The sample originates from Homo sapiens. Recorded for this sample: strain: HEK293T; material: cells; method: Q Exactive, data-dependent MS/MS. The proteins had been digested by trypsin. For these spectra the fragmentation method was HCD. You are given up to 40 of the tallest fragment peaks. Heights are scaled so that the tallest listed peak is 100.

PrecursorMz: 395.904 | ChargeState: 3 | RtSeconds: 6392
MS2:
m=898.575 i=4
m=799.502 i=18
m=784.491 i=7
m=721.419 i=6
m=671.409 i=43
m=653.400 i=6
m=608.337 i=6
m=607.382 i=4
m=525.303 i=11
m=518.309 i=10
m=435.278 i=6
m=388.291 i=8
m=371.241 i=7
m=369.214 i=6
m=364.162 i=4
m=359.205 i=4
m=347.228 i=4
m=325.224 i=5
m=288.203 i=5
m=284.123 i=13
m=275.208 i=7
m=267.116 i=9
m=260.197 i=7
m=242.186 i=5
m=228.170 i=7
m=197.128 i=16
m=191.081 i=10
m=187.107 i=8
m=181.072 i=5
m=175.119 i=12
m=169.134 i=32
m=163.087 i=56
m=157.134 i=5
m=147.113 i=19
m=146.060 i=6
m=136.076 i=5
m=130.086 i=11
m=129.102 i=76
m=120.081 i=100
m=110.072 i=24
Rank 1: (carb)-FPVKPADLKK
Match probability: 99%
Mods: carbamylation on the N-terminus
Molecular formula: C56H92N14O14
Theoretical neutral mass: 1184.6917 Da
Intensity explained: 77%
Source protein: Cullin-4B (CUL4B, Q13620)
Order taken from the database: P5-D7
Peak assignments: 147.113 is y(1) | 275.208 is y(2) | 388.291 is y(3) | 671.409 is y(6) | 799.502 is y(7) | 898.575 is y(8) | 191.081 is b(1) | 129.102 is y(1)-H2O | 130.086 is y(1)-NH3 | 653.400 is y(6)-H2O | 163.087 is a(1) | 359.205 is a(3) | 169.134 is internal-PV-CO | 197.128 is internal-PV | 228.170 is internal-VK | 242.186 is internal-LK | 284.123 is internal-PAD | 325.224 is internal-PVK | 525.303 is internal-PADLK | 608.337 is internal-PVKPAD | 120.081 is immonium F